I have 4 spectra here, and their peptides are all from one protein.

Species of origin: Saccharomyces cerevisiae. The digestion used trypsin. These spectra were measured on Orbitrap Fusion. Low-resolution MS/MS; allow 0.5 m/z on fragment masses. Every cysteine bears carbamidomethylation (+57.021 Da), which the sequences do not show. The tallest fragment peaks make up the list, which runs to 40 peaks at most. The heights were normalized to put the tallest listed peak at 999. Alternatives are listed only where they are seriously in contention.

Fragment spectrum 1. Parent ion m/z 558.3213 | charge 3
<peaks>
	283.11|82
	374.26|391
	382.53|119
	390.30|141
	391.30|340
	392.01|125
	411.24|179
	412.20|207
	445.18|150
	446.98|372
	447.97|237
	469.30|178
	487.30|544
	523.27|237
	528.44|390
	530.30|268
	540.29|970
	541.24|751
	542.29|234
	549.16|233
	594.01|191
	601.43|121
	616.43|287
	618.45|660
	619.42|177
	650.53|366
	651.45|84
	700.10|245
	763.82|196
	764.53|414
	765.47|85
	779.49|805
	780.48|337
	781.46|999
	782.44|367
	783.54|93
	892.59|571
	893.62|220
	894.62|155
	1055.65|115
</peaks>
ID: KINLFYLYMLVQK, probability 99%
Fragment matches:
374.26,y3
487.30,y4
618.45,y5
781.46,y6
391.30,y6(2+)
469.30,b4
616.43,b5
779.49,b6
390.30,b6(2+)
892.59,b7
446.98,b7(2+)
1055.65,b8
528.44,b8(2+)
594.01,b9(2+)
650.53,b10(2+)
700.10,b11(2+)
601.43,y5-17
619.42,y5 isotope
780.48,b6 isotope
782.44,y6 isotope
893.62,b7 isotope

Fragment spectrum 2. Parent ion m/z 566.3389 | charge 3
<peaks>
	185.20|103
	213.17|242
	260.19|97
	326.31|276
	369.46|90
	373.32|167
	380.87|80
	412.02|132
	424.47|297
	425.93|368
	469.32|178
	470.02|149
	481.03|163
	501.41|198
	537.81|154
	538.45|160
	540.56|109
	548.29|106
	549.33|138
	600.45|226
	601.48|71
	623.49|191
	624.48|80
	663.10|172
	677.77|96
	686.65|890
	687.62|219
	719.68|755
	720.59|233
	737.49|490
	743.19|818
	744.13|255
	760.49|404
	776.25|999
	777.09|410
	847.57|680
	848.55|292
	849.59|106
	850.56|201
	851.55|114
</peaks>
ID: VLLPSINISCVQLIK, probability 99%
Fragment matches:
260.19,y2
373.32,y3
501.41,y4
600.45,y5
760.49,y6
380.87,y6(2+)
847.57,y7
424.47,y7(2+)
481.03,y8(2+)
537.81,y9(2+)
686.65,y12(2+)
743.19,y13(2+)
213.17,b2
326.31,b3
623.49,b6
737.49,b7
369.46,b7(2+)
850.56,b8
425.93,b8(2+)
469.32,b9(2+)
549.33,b10(2+)
663.10,b12(2+)
719.68,b13(2+)
776.25,b14(2+)
540.56,b10-18(2+)
185.20,a2
601.48,y5 isotope
624.48,b6 isotope
848.55,y7 isotope
851.55,b8 isotope

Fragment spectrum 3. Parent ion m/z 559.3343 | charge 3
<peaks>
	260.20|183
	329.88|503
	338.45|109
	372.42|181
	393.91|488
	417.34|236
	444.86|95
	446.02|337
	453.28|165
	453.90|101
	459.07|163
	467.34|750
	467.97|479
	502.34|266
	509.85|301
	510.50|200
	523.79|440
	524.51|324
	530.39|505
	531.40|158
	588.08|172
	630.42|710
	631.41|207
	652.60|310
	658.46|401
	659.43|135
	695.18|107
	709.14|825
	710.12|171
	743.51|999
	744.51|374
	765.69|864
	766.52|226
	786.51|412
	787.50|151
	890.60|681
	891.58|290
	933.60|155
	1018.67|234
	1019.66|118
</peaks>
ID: RIFLQQFLQELLK, probability 99%
Fragment matches:
260.20,y2
502.34,y4
630.42,y5
743.51,y6
372.42,y6(2+)
890.60,y7
446.02,y7(2+)
1018.67,y8
509.85,y8(2+)
417.34,b3
530.39,b4
658.46,b5
329.88,b5(2+)
786.51,b6
393.91,b6(2+)
933.60,b7
467.34,b7(2+)
523.79,b8(2+)
588.08,b9(2+)
652.60,b10(2+)
709.14,b11(2+)
765.69,b12(2+)
695.18,y11-18(2+)
531.40,b4 isotope
631.41,y5 isotope
659.43,b5 isotope
744.51,y6 isotope
787.50,b6 isotope
891.58,y7 isotope
1019.66,y8 isotope

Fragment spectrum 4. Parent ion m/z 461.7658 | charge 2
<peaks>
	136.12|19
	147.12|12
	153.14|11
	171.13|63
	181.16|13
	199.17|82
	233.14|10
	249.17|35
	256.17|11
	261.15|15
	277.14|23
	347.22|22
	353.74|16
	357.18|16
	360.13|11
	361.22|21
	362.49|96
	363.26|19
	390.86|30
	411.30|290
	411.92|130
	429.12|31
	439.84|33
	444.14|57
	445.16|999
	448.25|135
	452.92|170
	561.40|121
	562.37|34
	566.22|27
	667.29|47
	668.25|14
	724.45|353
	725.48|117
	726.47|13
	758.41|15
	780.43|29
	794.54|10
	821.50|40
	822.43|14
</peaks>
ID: TPYLTSLK, probability 99%
Fragment matches:
147.12,y1
347.22,y3
448.25,y4
561.40,y5
724.45,y6
821.50,y7
411.30,y7(2+)
199.17,b2
171.13,a2
452.92,p-18(2+)
136.12,immonium Y
562.37,y5 isotope
725.48,y6 isotope
822.43,y7 isotope

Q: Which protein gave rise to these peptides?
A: SWI/SNF chromatin-remodeling complex subunit SWI1 (SWI1, P09547).

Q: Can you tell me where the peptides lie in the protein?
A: KINLFYLYMLVQK (437-449), RIFLQQFLQELLK (505-517), TPYLTSLK (882-889), VLLPSINISCVQLIK (1232-1246).

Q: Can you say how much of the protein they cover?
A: A total of 49 of 1314 residues (4%).